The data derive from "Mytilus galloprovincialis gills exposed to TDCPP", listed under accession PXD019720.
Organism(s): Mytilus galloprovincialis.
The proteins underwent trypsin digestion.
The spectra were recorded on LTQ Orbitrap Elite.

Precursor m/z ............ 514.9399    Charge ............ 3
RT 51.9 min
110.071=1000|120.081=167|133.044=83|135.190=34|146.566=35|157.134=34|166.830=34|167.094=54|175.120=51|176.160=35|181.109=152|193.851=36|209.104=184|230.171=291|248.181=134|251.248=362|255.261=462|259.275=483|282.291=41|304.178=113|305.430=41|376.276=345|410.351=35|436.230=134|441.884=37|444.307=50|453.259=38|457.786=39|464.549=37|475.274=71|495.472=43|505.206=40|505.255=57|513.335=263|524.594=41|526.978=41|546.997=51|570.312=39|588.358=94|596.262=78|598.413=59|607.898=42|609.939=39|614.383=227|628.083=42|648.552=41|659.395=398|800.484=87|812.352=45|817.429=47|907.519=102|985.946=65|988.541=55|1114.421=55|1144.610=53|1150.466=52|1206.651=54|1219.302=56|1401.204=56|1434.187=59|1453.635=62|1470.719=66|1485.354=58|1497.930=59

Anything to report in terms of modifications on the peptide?
Yes, it has carbamidomethylation on C5 and a TMT 6/10/11-plex tag on K11.

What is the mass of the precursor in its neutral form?
First m/z − 1.00728, then × 3: 1541.798 Da.

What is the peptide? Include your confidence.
{"HALNC(+57.02)FSVTHK(+229.16)": "99%"}

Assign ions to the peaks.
{"110.071": "immonium H", "120.081": "immonium F", "133.044": "immonium C(cam)", "181.109": "a(2)", "209.104": "b(2)", "230.171": "tag ion", "304.178": "b(3)-H2O", "376.276": "y(1)", "436.230": "b(4)", "513.335": "y(2)", "596.262": "b(5)", "614.383": "y(3)", "800.484": "y(5)", "812.352": "b(7)-H2O"}

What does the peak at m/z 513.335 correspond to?
The ion at m/z 513.335 is y(2), corresponding to the last 2 residues (HK), charge 1+.

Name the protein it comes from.
Uncharacterized protein (MGAL_10B066915, A0A8B6GLU9), residues 279 to 289 (shared; other genes: 1).

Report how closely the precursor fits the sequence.
The theoretical value, m/z 514.9398, yields a relative error of +0.2 ppm.